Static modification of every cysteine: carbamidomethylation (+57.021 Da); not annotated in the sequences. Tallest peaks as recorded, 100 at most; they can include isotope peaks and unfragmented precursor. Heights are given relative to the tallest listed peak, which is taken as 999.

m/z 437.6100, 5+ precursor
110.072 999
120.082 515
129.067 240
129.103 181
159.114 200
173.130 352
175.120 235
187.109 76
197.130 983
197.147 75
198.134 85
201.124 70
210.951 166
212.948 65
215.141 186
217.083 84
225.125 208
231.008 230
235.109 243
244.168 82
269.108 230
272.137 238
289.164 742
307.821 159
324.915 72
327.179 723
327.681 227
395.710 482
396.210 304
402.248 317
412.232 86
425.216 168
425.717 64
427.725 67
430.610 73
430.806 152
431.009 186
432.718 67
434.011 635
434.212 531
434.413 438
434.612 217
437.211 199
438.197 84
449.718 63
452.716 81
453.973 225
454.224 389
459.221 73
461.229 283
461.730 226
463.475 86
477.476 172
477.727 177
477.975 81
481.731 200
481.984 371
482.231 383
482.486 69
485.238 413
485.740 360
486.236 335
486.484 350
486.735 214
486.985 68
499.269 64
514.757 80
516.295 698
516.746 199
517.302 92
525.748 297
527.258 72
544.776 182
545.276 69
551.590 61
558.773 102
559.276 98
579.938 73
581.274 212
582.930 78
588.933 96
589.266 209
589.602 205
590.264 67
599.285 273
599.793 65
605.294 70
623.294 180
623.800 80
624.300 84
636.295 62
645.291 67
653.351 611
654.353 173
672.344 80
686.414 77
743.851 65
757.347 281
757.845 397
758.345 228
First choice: EIEDRKTDFEMHHNINR (high)
Modified residues: none
Chemical formula: C91H142N30O31S
Matched intensity: 58%
Source protein: Dedicator of cytokinesis protein 10 (DOCK10, Q96BY6)
Organism: Homo sapiens
Measured neutral mass: 2183.014 Da
Marked peaks:
110.072,immonium H
120.082,immonium F
175.120,y1
215.141,a2
217.083,int(TD)
225.125,b2-18
269.108,int(MH)
272.137,y2-17
289.164,y2
307.821,y7^3
327.179,y5^2
327.681,y5^2+i
395.710,y6^2
396.210,y6^2+i
402.248,y3
427.725,b7-18^2
434.011,parent-18^5
434.212,parent-17^5
434.413,parent-17^5+i
434.612,parent-17^5+2i
452.716,y7-17^2
461.229,y7^2
461.730,y7^2+i
485.238,b8-18^2
485.740,b8-18^2+i
499.269,y4-17
516.295,y4
516.746,y8-18^2
517.302,y4+i
525.748,y8^2
558.773,b9-18^2
559.276,b9-18^2+i
599.285,y9^2
623.294,b10-18^2
623.800,b10-18^2+i
624.300,b10-18^2+2i
653.351,y5
654.353,y5+i
757.347,b12-18^2
757.845,b12-18^2+i
758.345,b12-18^2+2i

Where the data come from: Source organism: Homo sapiens. Protease: trypsin. The spectra were recorded with HCD fragmentation.